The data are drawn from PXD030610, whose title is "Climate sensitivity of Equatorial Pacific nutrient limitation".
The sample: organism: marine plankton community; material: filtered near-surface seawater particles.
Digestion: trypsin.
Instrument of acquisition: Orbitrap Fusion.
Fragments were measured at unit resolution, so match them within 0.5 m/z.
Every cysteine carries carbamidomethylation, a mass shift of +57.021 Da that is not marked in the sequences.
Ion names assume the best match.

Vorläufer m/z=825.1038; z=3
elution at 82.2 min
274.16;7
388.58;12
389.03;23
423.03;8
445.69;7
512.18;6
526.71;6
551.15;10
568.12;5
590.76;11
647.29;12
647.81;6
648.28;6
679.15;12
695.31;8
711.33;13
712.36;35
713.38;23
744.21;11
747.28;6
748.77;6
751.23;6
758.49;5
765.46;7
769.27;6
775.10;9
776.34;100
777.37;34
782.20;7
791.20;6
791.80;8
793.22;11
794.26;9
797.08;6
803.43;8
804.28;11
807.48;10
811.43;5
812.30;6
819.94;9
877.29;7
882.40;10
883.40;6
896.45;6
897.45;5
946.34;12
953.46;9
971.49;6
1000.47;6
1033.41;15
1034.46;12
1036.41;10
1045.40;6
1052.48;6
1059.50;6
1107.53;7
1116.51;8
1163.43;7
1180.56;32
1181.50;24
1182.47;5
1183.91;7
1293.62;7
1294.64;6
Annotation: 423.03 (y3) | 551.15 (y5) | 679.15 (y7) | 776.34 (y8) | 388.58 (y8²⁺) | 946.34 (y10) | 1033.41 (y11) | 1180.56 (y12) | 1059.50 (y23²⁺) | 1116.51 (y24²⁺) | 882.40 (b9) | 953.46 (b10) | 1052.48 (b11) | 793.22 (b17²⁺) | 712.36 (b15-H2O²⁺) | 590.76 (b13²⁺ or y12²⁺) | 647.29 (y13²⁺ or b14²⁺) | 711.33 (b7 or y15²⁺) | 777.37 (y8 iso1) | 883.40 (b9 iso1) | 1181.50 (y12 iso1)
Top candidate: ELIGQGIGNAVAGLFSGLPGAGATM[Oxidation]R
Confidence in the match: 0.99
Other possibilities: none close
Chemical formula: C107H177N31O34S; Theoretical neutral mass: 2472.2795 Da; Precursor error: +4.1 ppm; Matched intensity: 53%; Backbone bonds with an ion: 13 of 25; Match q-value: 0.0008; Measured neutral mass: 2472.290 Da